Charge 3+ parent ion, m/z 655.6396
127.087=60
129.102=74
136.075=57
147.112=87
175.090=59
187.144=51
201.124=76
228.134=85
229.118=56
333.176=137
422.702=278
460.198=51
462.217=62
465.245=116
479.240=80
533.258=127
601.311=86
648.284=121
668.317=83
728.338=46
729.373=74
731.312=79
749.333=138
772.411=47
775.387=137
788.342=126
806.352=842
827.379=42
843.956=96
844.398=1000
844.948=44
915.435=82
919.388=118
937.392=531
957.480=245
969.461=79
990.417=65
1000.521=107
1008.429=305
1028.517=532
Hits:
  LCRVEQDLAMGTDAEGEK (confidence 99%)
Error: -0.5 ppm; Cleavages seen: 12 of 17; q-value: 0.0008; Organism: Homo sapiens; Precursor neutral mass: 1963.897 Da; Residues whose order the peaks leave open: L1-E5, G16-E17
Marked peaks:
| m/z | ion |
|---|---|
| 147.112 | y1 |
| 333.176 | y3 |
| 462.217 | y4 |
| 533.258 | y5 |
| 648.284 | y6 |
| 749.333 | y7 |
| 806.352 | y8 |
| 937.392 | y9 |
| 1008.429 | y10 |
| 601.311 | b5 |
| 729.373 | b6 |
| 844.398 | b7 |
| 422.702 | b7++ |
| 957.480 | b8 |
| 479.240 | b8++ |
| 1028.517 | b9 |
| 129.102 | y1-H2O |
| 731.312 | y7-H2O |
| 788.342 | y8-H2O |
| 919.388 | y9-H2O |
| 460.198 | y9-H2O++ |
| 990.417 | y10-H2O |
| 1000.521 | a9 |
| 201.124 | internal VE-CO |
| 229.118 | internal VE |

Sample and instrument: Species in the dataset: Homo sapiens and Mus musculus. Sample details: strain: C57BL/6; material: cerebellum; genotype: wild type; extract: whole tissue lysate (8 M urea); method: Orbitrap Exploris 480. Peptides were generated by digestion with trypsin. How were the ions fragmented? By HCD.